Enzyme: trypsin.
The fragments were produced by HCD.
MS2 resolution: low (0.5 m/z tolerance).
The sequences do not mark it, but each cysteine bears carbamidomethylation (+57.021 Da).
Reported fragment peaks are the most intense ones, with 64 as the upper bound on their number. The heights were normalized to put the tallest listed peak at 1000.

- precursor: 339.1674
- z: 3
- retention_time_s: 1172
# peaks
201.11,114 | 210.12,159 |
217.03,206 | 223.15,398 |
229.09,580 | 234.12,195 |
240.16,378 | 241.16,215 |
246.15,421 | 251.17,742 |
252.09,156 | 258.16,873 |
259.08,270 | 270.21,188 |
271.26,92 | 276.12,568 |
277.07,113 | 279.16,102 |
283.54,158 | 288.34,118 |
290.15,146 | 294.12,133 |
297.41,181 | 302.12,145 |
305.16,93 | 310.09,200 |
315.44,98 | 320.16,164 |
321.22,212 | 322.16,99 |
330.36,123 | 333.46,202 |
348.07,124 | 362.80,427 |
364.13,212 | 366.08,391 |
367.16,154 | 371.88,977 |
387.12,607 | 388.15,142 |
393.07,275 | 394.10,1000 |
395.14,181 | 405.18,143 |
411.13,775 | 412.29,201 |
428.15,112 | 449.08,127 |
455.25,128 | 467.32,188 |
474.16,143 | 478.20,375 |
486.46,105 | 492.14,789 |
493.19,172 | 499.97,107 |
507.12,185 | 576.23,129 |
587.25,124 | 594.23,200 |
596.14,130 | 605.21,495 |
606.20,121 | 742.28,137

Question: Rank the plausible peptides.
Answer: CIHLSEEK
Probability: 99%
Competing matches: -

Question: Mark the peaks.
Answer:
y6^2+: 371.88
y4: 492.14
b3: 411.13
y2: 276.12
y5: 605.21
a2: 246.15
b3-H2O: 393.07
b3 M+1: 412.29
y4 M+1: 493.19
y3: 405.18
y6: 742.28
y5 M+1: 606.20
y7^2+: 428.15

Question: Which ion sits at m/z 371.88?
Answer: m/z 371.88 is due to y6^2+, that is, the last 6 residues (HLSEEK), charge 2+.

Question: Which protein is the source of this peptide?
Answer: Phosphoenolpyruvate carboxykinase (ATP) (pckA, P54418), residues 274 to 281.